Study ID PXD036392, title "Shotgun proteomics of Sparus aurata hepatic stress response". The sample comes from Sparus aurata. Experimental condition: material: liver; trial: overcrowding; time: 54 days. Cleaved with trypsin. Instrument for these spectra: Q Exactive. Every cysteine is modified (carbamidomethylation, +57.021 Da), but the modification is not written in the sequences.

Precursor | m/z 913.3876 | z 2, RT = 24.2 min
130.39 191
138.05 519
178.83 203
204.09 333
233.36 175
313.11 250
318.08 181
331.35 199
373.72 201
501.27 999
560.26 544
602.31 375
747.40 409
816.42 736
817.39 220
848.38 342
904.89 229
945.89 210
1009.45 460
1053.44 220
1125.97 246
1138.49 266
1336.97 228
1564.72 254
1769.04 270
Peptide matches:
- QSNQETEYDETPQEK - fairly high
Modified residues: none; Monoisotopic mass: 1824.7650 Da; Mass error: -2.4 ppm; Explained intensity: 31%; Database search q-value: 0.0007; From protein: U3 small nucleolar RNA-interacting protein 2 (RRP9, A0A671TEI5)
Fragment annotation: y4+ (501.27); y5+ (602.31); y8+ (1009.45); y9+ (1138.49); b3-NH3+ (313.11); p-NH3++ (904.89)